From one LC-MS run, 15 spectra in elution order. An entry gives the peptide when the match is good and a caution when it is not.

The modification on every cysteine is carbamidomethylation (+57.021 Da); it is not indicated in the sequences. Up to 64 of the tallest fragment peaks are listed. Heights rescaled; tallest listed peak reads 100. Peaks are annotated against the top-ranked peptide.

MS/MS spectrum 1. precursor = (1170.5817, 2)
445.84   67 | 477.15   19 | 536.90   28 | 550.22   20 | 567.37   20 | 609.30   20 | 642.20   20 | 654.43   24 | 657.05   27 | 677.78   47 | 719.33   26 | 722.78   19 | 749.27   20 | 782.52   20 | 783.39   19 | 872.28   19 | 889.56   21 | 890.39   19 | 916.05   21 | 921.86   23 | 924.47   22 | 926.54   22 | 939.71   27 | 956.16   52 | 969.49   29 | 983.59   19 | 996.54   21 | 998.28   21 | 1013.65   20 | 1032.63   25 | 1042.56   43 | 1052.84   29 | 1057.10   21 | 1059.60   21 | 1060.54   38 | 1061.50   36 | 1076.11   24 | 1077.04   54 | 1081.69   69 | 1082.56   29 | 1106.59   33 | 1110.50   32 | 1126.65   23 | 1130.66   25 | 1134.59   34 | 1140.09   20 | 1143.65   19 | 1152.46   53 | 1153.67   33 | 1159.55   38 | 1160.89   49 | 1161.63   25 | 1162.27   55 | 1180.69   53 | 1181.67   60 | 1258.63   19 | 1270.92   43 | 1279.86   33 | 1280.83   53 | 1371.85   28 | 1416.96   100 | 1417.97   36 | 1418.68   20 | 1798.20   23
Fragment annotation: {"y4": 567.37, "y5": 654.43, "y6": 782.52, "y17(2+)": 1013.65, "a9 or b18(2+)": 1032.63, "b9-18": 1042.56, "b9": 1060.54, "y9": 1081.69, "y9 13C": 1082.56, "b10": 1159.55, "precursor-18(2+)": 1160.89, "y10": 1180.69, "b11": 1258.63, "y11": 1279.86, "b12": 1371.85, "y12": 1416.96, "y12 13C": 1417.97}
Proposed sequence: KANNDNEHHVVLSVQSYQTR selected as M+1
Certainty: 95%
Not ruled out: KANNDNEHHVVLSVQ(deam)SYQTR, probability 5%
The 1 Da shift has two readings: isotope or deamidation.

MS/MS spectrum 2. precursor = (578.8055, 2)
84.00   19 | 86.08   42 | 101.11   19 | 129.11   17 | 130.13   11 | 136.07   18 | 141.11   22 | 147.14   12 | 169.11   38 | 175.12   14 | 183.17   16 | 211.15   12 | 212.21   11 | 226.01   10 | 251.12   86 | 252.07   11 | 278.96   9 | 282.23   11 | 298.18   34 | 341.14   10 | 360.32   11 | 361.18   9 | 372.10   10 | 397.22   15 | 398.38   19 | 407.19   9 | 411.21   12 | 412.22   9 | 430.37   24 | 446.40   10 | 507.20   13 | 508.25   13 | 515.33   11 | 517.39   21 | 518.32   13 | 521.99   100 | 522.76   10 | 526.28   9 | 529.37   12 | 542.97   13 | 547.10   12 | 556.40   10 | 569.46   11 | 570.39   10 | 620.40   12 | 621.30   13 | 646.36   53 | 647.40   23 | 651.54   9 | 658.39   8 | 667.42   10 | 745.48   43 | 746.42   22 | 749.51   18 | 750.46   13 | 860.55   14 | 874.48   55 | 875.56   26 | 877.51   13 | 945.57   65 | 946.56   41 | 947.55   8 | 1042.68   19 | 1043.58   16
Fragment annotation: {"y1": 175.12, "a2": 183.17, "b2": 211.15, "b3": 282.23, "b4": 411.21, "y4": 446.40, "y5": 517.39, "y10(2+)": 521.99, "precursor-18(2+)": 569.46, "y6": 646.36, "y6 13C": 647.40, "y7": 745.48, "y7 13C": 746.42, "y8": 874.48, "y8 13C": 875.56, "y9": 945.57, "y9 13C": 946.56, "y10": 1042.68, "y10 13C": 1043.58}
Proposed sequence: IPAEVEAAAER selected as M+1
Certainty: 99%

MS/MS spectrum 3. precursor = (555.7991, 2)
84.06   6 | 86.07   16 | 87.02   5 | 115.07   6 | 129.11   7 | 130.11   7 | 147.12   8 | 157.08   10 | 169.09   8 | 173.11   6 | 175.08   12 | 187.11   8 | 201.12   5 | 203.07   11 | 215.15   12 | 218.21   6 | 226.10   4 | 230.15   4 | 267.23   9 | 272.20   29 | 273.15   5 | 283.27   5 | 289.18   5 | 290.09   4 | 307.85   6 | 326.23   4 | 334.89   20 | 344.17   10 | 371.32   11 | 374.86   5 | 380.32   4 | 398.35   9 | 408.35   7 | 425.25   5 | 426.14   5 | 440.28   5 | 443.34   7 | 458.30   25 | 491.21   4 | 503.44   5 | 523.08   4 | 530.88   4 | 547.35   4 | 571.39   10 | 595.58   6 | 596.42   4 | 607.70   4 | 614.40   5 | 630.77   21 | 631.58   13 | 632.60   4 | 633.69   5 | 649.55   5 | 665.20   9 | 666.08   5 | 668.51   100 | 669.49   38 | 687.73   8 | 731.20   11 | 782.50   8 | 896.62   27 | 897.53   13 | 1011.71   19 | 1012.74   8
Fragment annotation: {"immonium L/I": 86.07, "y1-18": 157.08, "y1": 175.08, "a2": 187.11, "b2": 215.15, "b3 or y2": 272.20, "y6(2+)": 334.89, "y3": 371.32, "b5-18": 425.25, "b5-17": 426.14, "y4-18": 440.28, "b5": 443.34, "y4": 458.30, "y5": 571.39, "y6": 668.51, "y6 13C": 669.49, "y7": 782.50, "y9": 896.62, "y9 13C": 897.53, "y10": 1011.71, "y10 13C": 1012.74}
Proposed sequence: VN(deam)GGNPLSVPR
Certainty: 99%

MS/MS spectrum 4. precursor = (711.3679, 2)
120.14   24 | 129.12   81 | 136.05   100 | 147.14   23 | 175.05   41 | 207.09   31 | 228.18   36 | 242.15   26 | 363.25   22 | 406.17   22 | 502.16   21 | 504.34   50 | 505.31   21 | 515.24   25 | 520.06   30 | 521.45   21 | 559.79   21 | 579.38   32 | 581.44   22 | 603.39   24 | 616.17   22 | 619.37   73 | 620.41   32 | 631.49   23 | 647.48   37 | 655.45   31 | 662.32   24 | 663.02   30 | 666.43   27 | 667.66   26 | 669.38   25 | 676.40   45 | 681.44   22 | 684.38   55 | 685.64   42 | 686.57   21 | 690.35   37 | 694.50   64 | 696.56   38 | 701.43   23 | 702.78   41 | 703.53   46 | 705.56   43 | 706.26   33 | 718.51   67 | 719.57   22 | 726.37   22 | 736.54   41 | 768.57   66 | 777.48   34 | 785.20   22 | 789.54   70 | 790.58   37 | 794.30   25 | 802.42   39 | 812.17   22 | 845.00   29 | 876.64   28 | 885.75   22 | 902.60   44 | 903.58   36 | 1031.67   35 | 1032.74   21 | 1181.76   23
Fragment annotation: {"y1-18": 129.12, "immonium Y": 136.05, "y1": 147.14, "b3": 228.18, "a4": 363.25, "y5": 504.34, "y5 13C": 505.31, "y6": 619.37, "y6 13C": 620.41, "y7-17": 701.43, "precursor-18(2+)": 702.78, "y7": 718.51, "y7 13C": 719.57, "y8": 789.54, "y8 13C": 790.58, "y9": 902.60, "y10": 1031.67, "y10 13C": 1032.74}
Proposed sequence: GGLYELAVN(deam)GGKDK
Certainty: 85%

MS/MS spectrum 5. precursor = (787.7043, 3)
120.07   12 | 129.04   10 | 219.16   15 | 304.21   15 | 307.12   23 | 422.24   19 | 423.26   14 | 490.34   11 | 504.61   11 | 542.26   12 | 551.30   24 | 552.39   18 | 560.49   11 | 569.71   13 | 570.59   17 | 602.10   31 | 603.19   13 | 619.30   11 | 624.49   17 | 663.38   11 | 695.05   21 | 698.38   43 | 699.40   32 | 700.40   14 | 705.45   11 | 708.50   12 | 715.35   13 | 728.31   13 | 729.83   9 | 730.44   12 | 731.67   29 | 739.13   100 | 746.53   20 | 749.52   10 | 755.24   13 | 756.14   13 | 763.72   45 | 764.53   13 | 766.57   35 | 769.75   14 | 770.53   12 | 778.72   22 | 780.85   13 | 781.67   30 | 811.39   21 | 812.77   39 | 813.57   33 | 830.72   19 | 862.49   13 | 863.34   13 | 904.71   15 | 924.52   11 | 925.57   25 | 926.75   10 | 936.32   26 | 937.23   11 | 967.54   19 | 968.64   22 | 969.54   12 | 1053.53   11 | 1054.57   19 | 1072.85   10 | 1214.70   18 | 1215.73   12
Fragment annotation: {"immonium F": 120.07, "b5": 490.34, "y10(2+)": 602.10, "b6-18": 619.30, "y16(3+)": 624.49, "y12(2+)": 695.05, "y13(2+)": 763.72, "precursor-18(3+)": 781.67, "y14(2+)": 812.77, "y15(2+)": 862.49, "y16(2+)": 936.32, "y19(2+)": 1072.85}
Proposed sequence: DTGSEFVVHADVPGM(ox)DRENLR selected as M+1
Certainty: 90%

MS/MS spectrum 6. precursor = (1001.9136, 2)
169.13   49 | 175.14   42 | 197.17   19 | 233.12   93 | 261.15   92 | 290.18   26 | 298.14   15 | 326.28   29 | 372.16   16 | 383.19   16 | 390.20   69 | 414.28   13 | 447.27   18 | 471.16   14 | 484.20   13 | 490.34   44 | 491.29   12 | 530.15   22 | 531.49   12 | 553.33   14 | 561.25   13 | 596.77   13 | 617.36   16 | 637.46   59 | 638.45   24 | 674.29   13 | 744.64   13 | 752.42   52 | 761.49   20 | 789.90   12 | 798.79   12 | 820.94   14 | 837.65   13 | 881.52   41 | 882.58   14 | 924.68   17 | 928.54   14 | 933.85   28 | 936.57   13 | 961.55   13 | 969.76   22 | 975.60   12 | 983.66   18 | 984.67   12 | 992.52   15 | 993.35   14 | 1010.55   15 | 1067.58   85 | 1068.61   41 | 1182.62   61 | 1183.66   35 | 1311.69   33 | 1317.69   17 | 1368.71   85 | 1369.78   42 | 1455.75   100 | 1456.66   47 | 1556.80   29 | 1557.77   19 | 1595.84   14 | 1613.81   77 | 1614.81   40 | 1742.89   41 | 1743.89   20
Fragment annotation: {"y1": 175.14, "a2": 233.12, "b2": 261.15, "y2": 290.18, "b3-18": 372.16, "b3": 390.20, "b4": 447.27, "y4": 490.34, "y4 13C": 491.29, "b6-18": 617.36, "y5": 637.46, "y5 13C": 638.45, "b7-18": 674.29, "y6": 752.42, "y7": 881.52, "y7 13C": 882.58, "y17(2+)": 928.54, "b9": 936.57, "y8-18": 992.52, "y8": 1010.55, "y9": 1067.58, "y9 13C": 1068.61, "y10": 1182.62, "y10 13C": 1183.66, "y11": 1311.69, "y12": 1368.71, "y12 13C": 1369.78, "y13": 1455.75, "y13 13C": 1456.66, "y14": 1556.80, "y14 13C": 1557.77, "y15-18": 1595.84, "y15": 1613.81, "y15 13C": 1614.81, "y16": 1742.89, "y16 13C": 1743.89}
Proposed sequence: M(ox)LEGTSGEN(deam)GEEDFSIDR
Certainty: 95%

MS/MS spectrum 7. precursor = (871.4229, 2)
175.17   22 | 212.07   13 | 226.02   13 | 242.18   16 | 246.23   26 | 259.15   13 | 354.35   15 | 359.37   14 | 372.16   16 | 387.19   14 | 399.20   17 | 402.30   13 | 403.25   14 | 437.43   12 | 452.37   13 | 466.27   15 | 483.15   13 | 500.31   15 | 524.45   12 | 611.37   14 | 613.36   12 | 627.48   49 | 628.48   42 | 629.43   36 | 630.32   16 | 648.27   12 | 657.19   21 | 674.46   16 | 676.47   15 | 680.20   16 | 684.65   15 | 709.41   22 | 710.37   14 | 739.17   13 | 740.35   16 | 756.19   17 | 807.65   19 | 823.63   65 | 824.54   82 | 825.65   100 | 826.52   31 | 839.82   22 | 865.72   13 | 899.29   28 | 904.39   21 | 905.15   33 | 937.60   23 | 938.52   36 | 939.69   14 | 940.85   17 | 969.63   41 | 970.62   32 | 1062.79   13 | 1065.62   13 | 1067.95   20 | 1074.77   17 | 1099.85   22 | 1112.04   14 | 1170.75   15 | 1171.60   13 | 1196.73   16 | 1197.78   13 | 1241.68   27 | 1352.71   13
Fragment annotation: {"b3-18": 212.07, "y2": 246.23, "b5-18": 354.35, "b5": 372.16, "y4": 466.27, "b6-17": 483.15, "b6": 500.31, "y6": 709.41, "y8": 969.63, "y8 13C": 970.62, "y10": 1170.75, "y10 13C": 1171.60, "y11": 1241.68, "y12-17": 1352.71}
Proposed sequence: GTAAAQASNPYWGGYVK selected as M+1
Certainty: 90%

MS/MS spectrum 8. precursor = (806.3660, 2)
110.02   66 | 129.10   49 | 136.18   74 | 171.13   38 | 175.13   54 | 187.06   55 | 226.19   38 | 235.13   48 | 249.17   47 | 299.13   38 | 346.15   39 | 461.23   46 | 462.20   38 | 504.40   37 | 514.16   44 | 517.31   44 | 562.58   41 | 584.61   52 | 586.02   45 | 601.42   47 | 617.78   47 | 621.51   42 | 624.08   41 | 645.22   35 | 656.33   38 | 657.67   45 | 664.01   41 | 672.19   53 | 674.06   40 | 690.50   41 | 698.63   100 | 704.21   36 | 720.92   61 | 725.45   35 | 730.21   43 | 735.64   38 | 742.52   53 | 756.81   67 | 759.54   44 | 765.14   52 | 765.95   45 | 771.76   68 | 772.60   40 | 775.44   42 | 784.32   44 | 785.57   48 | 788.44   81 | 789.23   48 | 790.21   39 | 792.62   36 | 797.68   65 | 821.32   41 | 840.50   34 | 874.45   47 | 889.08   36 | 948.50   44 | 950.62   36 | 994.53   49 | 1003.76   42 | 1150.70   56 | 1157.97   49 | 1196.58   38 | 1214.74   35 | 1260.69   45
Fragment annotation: {"immonium H": 110.02, "immonium Y": 136.18, "y1": 175.13, "b2": 249.17, "y4": 346.15, "y5": 461.23, "precursor-18(2+)": 797.68, "y8": 874.45, "y10": 1150.70}
Proposed sequence: TM(ox)NVFEYIHN(deam)GGGR
Certainty: 98%

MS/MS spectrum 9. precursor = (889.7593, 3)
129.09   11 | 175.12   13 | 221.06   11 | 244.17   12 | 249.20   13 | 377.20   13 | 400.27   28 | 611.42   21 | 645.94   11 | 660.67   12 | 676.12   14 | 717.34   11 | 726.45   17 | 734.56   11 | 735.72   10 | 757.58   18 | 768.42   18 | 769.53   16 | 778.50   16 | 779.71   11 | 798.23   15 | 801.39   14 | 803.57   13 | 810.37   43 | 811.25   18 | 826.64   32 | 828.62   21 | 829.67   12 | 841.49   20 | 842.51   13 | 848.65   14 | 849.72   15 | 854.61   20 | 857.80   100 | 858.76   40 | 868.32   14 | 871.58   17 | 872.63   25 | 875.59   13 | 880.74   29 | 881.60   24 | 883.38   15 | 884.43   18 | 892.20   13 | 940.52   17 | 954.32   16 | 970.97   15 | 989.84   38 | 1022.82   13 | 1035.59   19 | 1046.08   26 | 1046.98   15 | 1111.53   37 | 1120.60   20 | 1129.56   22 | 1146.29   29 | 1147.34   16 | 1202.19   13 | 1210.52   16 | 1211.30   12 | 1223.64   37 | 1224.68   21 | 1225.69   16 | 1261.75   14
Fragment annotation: {"y1": 175.12, "b2": 249.20, "b3": 377.20, "y5": 611.42, "y6": 726.45, "y14(2+)": 798.23, "y7": 841.49, "y7 13C": 842.51, "y15(2+)": 854.61, "b8-18": 871.58, "y8": 940.52, "y17(2+)": 954.32, "y18(2+)": 989.84, "y19(2+)": 1046.08, "y21(2+)": 1146.29, "y22(2+)": 1210.52, "y11": 1223.64, "y11 13C": 1224.68}
Proposed sequence: M(ox)TQAELAQAINEKPSVVN(deam)DYESGR
Certainty: 98%

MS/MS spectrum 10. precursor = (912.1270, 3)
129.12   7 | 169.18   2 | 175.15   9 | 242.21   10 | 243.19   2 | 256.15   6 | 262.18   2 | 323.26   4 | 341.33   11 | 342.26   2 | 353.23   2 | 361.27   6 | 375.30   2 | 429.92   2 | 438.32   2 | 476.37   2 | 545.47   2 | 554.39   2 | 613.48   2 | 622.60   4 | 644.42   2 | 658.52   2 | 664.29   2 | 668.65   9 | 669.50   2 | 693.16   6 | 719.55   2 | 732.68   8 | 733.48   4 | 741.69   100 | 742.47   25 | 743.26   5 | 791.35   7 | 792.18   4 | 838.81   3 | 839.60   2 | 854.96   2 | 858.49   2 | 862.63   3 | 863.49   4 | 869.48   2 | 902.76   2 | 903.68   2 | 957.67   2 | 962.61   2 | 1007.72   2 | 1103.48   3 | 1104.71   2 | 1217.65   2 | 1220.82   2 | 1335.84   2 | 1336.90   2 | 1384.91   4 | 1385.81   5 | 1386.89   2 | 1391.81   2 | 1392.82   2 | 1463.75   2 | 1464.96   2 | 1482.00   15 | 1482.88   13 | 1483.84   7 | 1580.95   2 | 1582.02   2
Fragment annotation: {"y1-18": 129.12, "b3-18": 262.18, "a4": 323.26, "b13(2+)": 622.60, "y15(2+)": 838.81, "b9": 858.49, "y7": 863.49}
Proposed sequence: AAHAHVAEAVTQGVGDEQVAQEFLQK selected as M+1
Certainty: 90%

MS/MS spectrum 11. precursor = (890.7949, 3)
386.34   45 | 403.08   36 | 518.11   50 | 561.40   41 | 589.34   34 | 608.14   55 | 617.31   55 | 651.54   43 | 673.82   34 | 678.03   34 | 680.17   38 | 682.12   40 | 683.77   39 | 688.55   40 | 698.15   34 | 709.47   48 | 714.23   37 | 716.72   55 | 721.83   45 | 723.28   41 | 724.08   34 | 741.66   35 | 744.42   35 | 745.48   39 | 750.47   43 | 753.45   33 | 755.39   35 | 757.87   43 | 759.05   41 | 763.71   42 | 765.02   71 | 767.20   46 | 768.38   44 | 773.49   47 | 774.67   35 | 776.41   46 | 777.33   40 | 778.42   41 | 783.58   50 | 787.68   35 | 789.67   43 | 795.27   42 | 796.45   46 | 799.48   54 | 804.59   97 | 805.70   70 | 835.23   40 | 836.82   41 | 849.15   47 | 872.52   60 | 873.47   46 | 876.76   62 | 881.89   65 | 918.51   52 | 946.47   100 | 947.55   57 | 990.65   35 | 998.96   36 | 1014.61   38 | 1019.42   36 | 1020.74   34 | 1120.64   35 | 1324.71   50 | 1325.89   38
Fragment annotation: {"b13(2+)": 673.82, "y15(2+)": 783.58, "y8": 804.59, "b17(2+) or b9": 876.76, "y9": 918.51, "b10": 990.65, "y10": 1019.42, "y11": 1120.64, "y13": 1324.71, "y13 13C": 1325.89}
Proposed sequence: VGGTIHIVVNNQIGFTTNPVDSSSGR selected as M+1
Certainty: 85%

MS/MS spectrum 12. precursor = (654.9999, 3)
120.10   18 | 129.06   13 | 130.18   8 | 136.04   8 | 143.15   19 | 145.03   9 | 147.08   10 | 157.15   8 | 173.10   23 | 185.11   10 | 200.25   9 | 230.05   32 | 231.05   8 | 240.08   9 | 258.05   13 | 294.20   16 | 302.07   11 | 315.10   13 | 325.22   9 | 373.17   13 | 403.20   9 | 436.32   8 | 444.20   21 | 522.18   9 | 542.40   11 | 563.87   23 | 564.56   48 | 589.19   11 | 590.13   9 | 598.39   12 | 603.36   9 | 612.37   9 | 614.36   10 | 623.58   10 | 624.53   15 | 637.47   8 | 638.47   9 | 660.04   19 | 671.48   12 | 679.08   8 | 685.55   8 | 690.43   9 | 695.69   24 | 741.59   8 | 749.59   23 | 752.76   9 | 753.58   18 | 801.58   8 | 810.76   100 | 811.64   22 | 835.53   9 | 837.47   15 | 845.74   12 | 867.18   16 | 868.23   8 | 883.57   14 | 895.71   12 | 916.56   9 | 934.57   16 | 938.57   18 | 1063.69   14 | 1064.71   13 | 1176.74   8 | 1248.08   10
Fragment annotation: {"immonium F": 120.10, "a2": 145.03, "y1": 147.08, "b2": 173.10, "b3": 230.05, "y2": 294.20, "b4-18": 325.22, "y4": 522.18, "y10(2+)": 589.19, "b13-18(2+)": 598.39, "y11(2+)": 624.53, "y12(2+)": 660.04, "y13(2+)": 695.69, "y6": 749.59, "y15-18(2+)": 801.58, "y15(2+)": 810.76, "y16(2+)": 867.18, "y17(2+)": 895.71, "y8-18": 916.56, "y8": 934.57, "y9": 1063.69, "y10": 1176.74}
Proposed sequence: DGGIDDAAAIEGKNLEVFK selected as M+1
Certainty: 99%

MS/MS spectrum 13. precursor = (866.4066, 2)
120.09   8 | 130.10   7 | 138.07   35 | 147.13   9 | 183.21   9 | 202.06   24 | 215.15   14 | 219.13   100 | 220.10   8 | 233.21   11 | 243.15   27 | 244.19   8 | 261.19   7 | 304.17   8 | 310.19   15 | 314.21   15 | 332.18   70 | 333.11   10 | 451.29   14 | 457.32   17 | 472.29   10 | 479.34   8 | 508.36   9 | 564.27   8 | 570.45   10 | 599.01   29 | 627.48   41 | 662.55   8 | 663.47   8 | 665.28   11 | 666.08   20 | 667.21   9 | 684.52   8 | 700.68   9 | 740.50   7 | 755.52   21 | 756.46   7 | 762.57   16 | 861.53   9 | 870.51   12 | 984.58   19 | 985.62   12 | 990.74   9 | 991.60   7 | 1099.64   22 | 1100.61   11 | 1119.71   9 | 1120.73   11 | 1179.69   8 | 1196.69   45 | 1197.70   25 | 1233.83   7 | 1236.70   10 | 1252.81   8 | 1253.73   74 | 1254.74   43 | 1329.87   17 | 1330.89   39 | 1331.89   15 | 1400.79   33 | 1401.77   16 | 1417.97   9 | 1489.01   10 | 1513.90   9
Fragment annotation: {"immonium F": 120.09, "y1-17": 130.10, "y1": 147.13, "b2": 219.13, "a3": 304.17, "y2": 310.19, "b3-18": 314.21, "b3": 332.18, "a4": 451.29, "y3": 457.32, "b4": 479.34, "a5": 508.36, "y4": 570.45, "y10(2+)": 599.01, "y11(2+)": 627.48, "y5": 684.52, "y6": 755.52, "y6 13C": 756.46, "y7": 870.51, "y8": 984.58, "y8 13C": 985.62, "y9": 1099.64, "y9 13C": 1100.61, "y10-17": 1179.69, "y10": 1196.69, "y10 13C": 1197.70, "y11-17": 1236.70, "y11": 1253.73, "y11 13C": 1254.74, "y12": 1400.79, "y12 13C": 1401.77, "y13": 1513.90}
Proposed sequence: AM(ox)LFGPN(deam)NDANLFYK
Certainty: 65%
Not ruled out: AM(ox)LFGPNN(deam)DANLFYK, probability 35%
Too few site-determining ions to place the modification firmly.

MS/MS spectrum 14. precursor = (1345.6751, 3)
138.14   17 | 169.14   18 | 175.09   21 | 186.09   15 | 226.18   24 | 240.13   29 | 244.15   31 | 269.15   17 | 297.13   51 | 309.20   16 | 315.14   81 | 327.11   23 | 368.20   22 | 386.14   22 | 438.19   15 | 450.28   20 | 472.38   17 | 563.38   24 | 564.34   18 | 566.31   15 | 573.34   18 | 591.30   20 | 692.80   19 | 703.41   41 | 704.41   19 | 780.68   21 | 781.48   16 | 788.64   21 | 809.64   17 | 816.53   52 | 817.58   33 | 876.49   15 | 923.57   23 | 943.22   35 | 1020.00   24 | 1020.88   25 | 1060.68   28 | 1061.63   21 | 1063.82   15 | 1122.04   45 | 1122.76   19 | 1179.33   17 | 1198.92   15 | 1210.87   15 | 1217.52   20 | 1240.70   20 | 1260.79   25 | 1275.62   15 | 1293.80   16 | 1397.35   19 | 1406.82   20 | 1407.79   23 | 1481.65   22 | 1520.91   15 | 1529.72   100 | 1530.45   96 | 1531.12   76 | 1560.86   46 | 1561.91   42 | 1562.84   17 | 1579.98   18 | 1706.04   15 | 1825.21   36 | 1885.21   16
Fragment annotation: {"y1": 175.09, "b2-18": 226.18, "b2": 244.15, "b3-18": 297.13, "b3": 315.14, "b4-18": 368.20, "b4": 386.14, "y3": 450.28, "y4": 563.38, "y6": 809.64, "y7": 923.57, "y8": 1060.68, "y8 13C": 1061.63, "y20(2+)": 1122.04, "y35(3+)": 1240.70, "y10": 1260.79, "y25(2+)": 1397.35, "y27(2+)": 1481.65, "y28-18(2+)": 1520.91, "y28(2+)": 1529.72, "y14": 1560.86, "y14 13C": 1561.91, "y34(2+)": 1825.21}
Proposed sequence: ENAAPAASYTPPAAQTHIPFN(deam)PLIGGGEAEHNFVIFQR selected as M+1
Certainty: 35%
Not ruled out: ENAAPAASYTPPAAQTHIPFNPLIGGGEAEHNFVIFQR selected as M+2, probability 35%; ENAAPAASYTPPAAQTHIPFNPLIGGGEAEHN(deam)FVIFQR selected as M+1, probability 15%
The 1 Da shift has two readings: isotope or deamidation.

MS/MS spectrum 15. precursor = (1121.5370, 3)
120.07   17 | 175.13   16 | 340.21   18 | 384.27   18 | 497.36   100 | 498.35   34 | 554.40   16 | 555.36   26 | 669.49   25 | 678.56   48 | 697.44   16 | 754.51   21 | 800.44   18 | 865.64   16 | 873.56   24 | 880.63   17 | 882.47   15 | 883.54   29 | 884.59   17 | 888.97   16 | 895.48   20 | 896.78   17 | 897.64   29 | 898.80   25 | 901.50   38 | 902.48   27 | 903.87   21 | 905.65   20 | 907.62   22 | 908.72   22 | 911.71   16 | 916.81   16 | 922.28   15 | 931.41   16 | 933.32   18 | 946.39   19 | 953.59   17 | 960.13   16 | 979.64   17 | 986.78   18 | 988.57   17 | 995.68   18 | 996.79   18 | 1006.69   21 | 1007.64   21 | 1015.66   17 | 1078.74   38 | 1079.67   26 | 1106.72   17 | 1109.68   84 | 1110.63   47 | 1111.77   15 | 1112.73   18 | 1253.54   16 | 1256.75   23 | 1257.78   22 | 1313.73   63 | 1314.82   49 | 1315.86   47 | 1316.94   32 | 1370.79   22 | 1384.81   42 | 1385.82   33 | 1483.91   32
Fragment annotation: {"immonium F": 120.07, "y1": 175.13, "b3-18": 340.21, "y4": 497.36, "y4 13C": 498.35, "b5-18": 554.40, "y10(2+) or b5-17": 555.36, "b13(2+)": 678.56, "y6": 697.44, "b7": 800.44, "a8": 873.56, "y8-17": 880.63, "b8-18": 883.54, "b8-18 13C": 884.59, "b17(2+)": 896.78, "y8": 897.64, "b8": 901.50, "b8 13C": 902.48, "y10": 1109.68, "y10 13C": 1110.63, "y11": 1256.75, "y11 13C": 1257.78, "y12": 1313.73, "y12 13C": 1314.82, "y13": 1384.81, "y13 13C": 1385.82, "y14": 1483.91}
Proposed sequence: EPMLTDLTPSAQAFSTTSVAGFPDAEAEPPQR selected as M+1
Certainty: 90%

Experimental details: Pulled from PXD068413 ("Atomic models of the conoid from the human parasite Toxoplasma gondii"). The origin of the sample is Toxoplasma gondii. The digestion used trypsin. The peptides were measured on Orbitrap Eclipse. MS2 resolution: low (0.5 m/z tolerance).